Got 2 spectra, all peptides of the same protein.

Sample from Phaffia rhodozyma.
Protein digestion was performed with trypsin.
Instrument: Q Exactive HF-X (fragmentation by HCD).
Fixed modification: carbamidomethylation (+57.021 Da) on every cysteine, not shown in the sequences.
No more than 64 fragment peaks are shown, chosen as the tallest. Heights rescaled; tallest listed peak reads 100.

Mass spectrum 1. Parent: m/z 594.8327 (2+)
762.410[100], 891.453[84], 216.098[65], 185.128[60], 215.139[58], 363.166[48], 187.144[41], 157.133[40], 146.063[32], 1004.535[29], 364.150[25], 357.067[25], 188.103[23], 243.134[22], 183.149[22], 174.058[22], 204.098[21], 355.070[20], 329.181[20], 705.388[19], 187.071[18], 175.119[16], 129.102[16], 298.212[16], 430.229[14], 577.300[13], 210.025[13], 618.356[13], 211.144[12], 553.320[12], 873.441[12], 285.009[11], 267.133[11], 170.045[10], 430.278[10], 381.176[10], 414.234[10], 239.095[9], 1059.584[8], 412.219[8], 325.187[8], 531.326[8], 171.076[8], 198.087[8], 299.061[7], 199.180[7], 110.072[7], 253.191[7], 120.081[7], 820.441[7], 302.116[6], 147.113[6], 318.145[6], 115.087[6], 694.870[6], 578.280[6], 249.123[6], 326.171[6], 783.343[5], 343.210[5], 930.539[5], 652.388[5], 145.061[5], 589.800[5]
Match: ALIEGSSTGVVR
Estimated probability: 99%
Labelled peaks: a2 = 157.133, y1 = 175.119, b2 = 185.128, b3 = 298.212, y4 = 430.278, y5 = 531.326, y6 = 618.356, y7 = 705.388, y8 = 762.410, y9-H2O = 873.441, y9 = 891.453, y10 = 1004.535

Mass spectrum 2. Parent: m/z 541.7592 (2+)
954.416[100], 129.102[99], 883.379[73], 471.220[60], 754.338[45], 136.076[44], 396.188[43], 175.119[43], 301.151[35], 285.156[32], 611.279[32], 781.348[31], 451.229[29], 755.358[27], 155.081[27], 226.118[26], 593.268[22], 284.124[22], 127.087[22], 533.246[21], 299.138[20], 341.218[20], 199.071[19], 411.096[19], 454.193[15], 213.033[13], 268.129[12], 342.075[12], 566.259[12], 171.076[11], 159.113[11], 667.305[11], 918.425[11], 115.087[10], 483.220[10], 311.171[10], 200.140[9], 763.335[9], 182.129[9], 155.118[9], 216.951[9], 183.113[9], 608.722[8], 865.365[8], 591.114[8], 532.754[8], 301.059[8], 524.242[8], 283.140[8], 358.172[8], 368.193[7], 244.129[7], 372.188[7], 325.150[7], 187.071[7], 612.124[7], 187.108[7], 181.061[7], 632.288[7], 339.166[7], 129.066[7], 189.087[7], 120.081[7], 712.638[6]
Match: KAESTDFER
Estimated probability: 99%
Labelled peaks: imm(F) = 120.081, y1 = 175.119, b2-H2O = 182.129, b2-NH3 = 183.113, b2 = 200.140, b3-H2O = 311.171, y5-H2O++ = 325.150, y3 = 451.229, parent-H2O++ = 532.754, parent-NH3++ = 533.246, y4 = 566.259, b6 = 632.288, y5 = 667.305, y6 = 754.338, y7-H2O = 865.365, y7 = 883.379, y8 = 954.416

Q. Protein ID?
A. Ribosomal protein (A0A0F7SLH7).

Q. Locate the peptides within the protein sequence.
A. ALIEGSSTGVVR (57-68), KAESTDFER (123-131).

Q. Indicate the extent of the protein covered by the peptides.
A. Residues covered: 21; residues in the protein: 156; coverage: 13%.